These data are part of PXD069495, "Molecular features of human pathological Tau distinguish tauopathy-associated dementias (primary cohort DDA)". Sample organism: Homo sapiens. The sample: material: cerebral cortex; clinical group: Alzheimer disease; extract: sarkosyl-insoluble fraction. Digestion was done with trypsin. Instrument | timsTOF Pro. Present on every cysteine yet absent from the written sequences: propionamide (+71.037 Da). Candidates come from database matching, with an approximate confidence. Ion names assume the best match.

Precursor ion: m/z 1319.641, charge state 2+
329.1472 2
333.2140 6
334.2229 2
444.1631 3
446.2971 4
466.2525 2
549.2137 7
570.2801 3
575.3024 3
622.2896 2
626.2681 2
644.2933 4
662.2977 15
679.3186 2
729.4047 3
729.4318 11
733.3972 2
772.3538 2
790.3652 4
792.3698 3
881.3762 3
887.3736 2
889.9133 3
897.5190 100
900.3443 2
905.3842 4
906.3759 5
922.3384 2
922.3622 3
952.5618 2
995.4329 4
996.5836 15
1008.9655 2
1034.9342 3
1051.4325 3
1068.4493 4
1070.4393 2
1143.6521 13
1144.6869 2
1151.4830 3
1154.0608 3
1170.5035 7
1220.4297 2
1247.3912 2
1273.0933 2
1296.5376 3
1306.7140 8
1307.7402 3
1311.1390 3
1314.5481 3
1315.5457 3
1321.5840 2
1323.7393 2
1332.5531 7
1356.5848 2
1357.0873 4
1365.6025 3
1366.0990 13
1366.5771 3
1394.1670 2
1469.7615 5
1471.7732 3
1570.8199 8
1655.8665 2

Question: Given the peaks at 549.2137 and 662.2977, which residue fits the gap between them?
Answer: The gap equals 113.0840 and corresponds to leucine or isoleucine (L/I), which has a residue mass of 113.0841.

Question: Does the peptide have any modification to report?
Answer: None to report.

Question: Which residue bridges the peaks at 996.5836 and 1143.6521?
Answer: For a gap of 147.0685, the match is phenylalanine (F), with residue mass 147.0684.

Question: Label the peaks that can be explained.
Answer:
- y3, 333.2140
- y4, 446.2971
- b6, 549.2137
- b7-H2O, 644.2933
- b7, 662.2977
- y6, 729.4318
- b8-H2O, 772.3538
- b8, 790.3652
- b9-H2O, 887.3736
- y8, 897.5190
- b9, 905.3842
- y9, 996.5836
- b10-NH3, 1051.4325
- b10, 1068.4493
- y10, 1143.6521
- b11-H2O, 1151.4830
- y11, 1306.7140
- p-NH3++, 1311.1390
- b12-H2O, 1314.5481
- b12-NH3, 1315.5457
- b12, 1332.5531
- y12, 1469.7615
- y13, 1570.8199

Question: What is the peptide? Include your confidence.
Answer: {"SSASTDLQDYTYYFVPAPWLSVK": "99%"}

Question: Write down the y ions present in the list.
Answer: y3, y4, y6, y8, y9, y10, y11, y12 and y13.

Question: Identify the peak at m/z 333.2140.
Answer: At m/z 333.2140: y3, corresponding to the last 3 residues (SVK), charge 1+.